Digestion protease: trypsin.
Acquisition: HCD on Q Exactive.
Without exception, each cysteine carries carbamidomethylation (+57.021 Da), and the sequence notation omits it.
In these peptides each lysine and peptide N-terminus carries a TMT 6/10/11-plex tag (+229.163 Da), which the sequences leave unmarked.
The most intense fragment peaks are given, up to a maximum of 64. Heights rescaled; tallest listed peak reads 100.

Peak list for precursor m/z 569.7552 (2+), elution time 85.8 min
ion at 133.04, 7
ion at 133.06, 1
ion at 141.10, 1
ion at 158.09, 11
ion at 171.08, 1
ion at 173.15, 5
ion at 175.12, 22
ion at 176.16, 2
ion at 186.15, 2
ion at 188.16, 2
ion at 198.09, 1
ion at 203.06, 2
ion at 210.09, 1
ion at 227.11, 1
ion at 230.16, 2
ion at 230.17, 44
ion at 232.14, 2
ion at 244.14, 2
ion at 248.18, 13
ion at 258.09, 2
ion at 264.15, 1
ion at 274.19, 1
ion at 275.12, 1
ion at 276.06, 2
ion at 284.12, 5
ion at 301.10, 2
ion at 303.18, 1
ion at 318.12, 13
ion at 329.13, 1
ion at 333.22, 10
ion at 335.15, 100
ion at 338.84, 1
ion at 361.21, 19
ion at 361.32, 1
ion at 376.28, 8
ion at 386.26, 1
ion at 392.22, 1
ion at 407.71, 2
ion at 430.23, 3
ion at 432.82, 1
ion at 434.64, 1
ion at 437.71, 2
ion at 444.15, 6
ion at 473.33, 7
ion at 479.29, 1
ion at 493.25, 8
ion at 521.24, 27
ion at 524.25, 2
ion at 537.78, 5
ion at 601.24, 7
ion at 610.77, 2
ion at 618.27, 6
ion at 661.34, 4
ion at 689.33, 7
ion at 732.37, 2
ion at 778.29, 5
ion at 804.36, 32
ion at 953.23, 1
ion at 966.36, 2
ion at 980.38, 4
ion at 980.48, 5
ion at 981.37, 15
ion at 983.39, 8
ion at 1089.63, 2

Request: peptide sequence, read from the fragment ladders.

With m/z 569.7552 and charge 2+, the precursor has a neutral mass of 1137.496 Da.

Starting from water plus a proton (19.018), the y series reads from the C-terminus:
y1 175.12: +156.10 = R
y2 335.15: +160.03 = C(+57.02)
y? 618.27: +283.12 = a gap that may be P + W (this step gives no order)
y? 778.29: +160.02 = C(+57.02)
Remainder from the last y ion to MH+: 360.21 = M with the terminal +229.16

Reading from the N-terminal end, the b series starts at a proton (1.007):
b1 361.21: +360.20 = M with the terminal +229.16
b2 521.24: +160.03 = C(+57.02)
b4 689.33: +168.09 = a gap that may be A + P (this step gives no order)
b5 804.36: +115.03 = D
From the final b ion to the whole peptide (MH+ minus water): 316.13 = a gap that may be C(+57.02) + R (this step gives no order)

Putting the steps together: MC[168.09 Da]DCR. This is not a full sequence.

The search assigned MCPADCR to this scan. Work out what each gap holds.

- PA: calculated 168.090, observed 168.09
The whole peptide comes to 1137.493 Da, against 1137.496 measured.

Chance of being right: 98%
Assigned peaks:
- 133.04: imm(C(cam))
- 158.09: y1-NH3+
- 175.12: y1+
- 230.17: tag ion
- 258.09: int. CP
- 276.06: int. DC
- 284.12: int. PAD
- 318.12: y2-NH3+
- 329.13: int. CPA
- 333.22: a1+
- 335.15: y2+
- 361.21: b1+
- 444.15: int. CPAD
- 493.25: a2+
- 521.24: b2+
- 601.24: y5-NH3+
- 618.27: y5+
- 661.34: a4+
- 689.33: b4+
- 778.29: y6+
- 804.36: b5+